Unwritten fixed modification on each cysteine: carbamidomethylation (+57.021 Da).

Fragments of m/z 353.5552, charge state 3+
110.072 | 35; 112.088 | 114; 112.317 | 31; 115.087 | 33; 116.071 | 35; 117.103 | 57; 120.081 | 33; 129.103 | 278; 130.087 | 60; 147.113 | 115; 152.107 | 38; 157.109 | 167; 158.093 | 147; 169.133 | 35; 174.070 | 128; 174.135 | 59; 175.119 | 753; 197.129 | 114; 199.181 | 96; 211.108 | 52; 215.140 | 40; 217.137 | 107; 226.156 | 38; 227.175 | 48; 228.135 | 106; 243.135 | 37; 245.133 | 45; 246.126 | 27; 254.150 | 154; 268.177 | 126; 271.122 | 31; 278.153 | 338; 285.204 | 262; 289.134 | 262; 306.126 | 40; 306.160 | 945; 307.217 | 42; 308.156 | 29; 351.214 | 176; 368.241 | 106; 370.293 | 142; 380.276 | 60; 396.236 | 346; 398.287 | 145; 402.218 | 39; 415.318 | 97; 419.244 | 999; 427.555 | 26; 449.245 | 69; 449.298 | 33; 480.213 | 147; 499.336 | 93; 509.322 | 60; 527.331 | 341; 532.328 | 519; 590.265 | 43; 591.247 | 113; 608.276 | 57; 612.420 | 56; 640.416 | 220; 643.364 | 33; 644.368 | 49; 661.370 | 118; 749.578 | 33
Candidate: RKLELIMR (confidence 0.99)
Elemental formula: C46H87N15O11S
Precursor error: +0.7 ppm
Bonds covered: 6 of 7
Protein match: Cytochrome P450 4F12 (CYP4F12, Q9HCS2)
Organism: Homo sapiens
Neutral mass: 1057.644 Da
Annotation: {"112.088": "imm R-NH3", "157.109": "y1-H2O", "158.093": "y1-NH3", "175.119": "y1", "199.181": "internal LI-CO", "215.140": "internal LE-CO", "217.137": "internal IM-CO", "227.175": "internal LI", "243.135": "internal LE", "245.133": "internal IM", "268.177": "b2-NH3", "285.204": "b2", "289.134": "y2-NH3", "306.160": "y2", "370.293": "a3", "380.276": "b3-H2O", "398.287": "b3", "402.218": "y3-NH3", "419.244": "y3", "499.336": "a4", "509.322": "b4-H2O", "527.331": "b4", "532.328": "y4", "612.420": "a5", "640.416": "b5", "643.364": "y5-H2O", "661.370": "y5"}

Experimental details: Sample from Homo sapiens. Cleavage enzyme: trypsin. Fragmentation | HCD.